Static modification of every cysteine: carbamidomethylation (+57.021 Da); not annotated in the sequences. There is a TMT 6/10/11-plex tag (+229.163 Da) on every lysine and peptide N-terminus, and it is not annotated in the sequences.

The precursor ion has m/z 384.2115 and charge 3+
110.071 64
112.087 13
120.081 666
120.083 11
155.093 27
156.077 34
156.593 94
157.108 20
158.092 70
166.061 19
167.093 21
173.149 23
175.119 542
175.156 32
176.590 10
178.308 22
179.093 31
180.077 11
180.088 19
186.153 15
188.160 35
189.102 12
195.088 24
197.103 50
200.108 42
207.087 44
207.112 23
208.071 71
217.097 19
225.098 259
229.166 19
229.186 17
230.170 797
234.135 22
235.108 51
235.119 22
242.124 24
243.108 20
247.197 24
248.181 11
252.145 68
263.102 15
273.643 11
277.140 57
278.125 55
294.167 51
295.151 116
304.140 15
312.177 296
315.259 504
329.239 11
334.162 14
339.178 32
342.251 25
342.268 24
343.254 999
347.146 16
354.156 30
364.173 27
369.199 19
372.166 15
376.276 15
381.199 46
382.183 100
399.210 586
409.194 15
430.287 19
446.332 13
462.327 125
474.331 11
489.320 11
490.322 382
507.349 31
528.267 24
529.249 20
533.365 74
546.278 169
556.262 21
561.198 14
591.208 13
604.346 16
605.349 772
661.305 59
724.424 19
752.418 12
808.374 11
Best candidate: FLDFSHR
Certainty: likely, 80%
Other candidates: LFDFSHR - long shot, 20%
Precursor neutral mass: 1149.613 Da
Interpreted peaks under the best match:
Imm-H	110.071
Imm-R-NH3	112.087
Imm-F	120.081
y2 2+	156.593
y1-H2O	157.108
y1-NH3	158.092
y1	175.119
internal SH-CO	197.103
y3 2+	200.108
internal SH-H2O	207.087
internal FS-CO	207.112
internal FS-H2O	217.097
internal SH	225.098
whole tag	230.170
internal FS	235.108
internal DF	263.102
y4 2+	273.643
y2-H2O	294.167
y2-NH3	295.151
y2	312.177
internal FSH-H2O	354.156
internal FSH	372.166
y3-H2O	381.199
y3-NH3	382.183
y3	399.210
a2	462.327
b2	490.322
y4-H2O	528.267
y4-NH3	529.249
y4	546.278
b3	605.349
y5	661.305
a4	724.424
b4	752.418

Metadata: This one is from Mus musculus. Experimental condition: material: jejunal tissue. The digestion used trypsin. Fragment spectra were generated by HCD and measured on Orbitrap Fusion Lumos.